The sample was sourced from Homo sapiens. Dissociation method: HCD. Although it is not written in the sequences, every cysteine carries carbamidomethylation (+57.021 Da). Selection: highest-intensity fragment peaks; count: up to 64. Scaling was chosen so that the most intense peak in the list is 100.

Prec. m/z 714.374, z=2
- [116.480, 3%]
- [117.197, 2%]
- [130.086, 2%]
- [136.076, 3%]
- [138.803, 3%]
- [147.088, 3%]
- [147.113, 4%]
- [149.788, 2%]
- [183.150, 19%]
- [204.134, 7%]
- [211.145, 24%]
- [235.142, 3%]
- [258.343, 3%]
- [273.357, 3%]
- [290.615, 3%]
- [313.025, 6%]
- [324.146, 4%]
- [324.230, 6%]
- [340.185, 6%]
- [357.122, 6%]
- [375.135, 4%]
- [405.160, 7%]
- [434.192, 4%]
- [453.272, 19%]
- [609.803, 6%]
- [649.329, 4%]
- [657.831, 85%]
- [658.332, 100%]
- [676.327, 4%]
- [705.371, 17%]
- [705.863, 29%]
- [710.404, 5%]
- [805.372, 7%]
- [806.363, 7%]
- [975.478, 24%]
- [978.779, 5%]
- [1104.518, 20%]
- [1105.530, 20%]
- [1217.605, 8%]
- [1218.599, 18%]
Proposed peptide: IPIEGLEFMGHGK
Assignment confidence: 99%
Modifications: none; Elemental formula: C65H102N16O18S; Theoretical neutral mass: 1426.7279 Da; Intensity explained: 79%; Backbone bonds with an ion: 8 of 12; Protein: TP53-regulated inhibitor of apoptosis 1 (TRIAP1, O43715); Order taken from the database: G5-L6, F8-H11
Fragment matches: 130.086: y1-NH3; 147.113: y1; 183.150: a2; 204.134: y2; 211.145: b2; 324.230: b3; 340.185: int. PIE; 453.272: b4; 657.831: y12++; 658.332: y12++ isotope; 676.327: y6; 705.371: prec-H2O++; 705.863: prec-NH3++; 805.372: y7; 975.478: y9; 1104.518: y10; 1105.530: y10 isotope; 1217.605: y11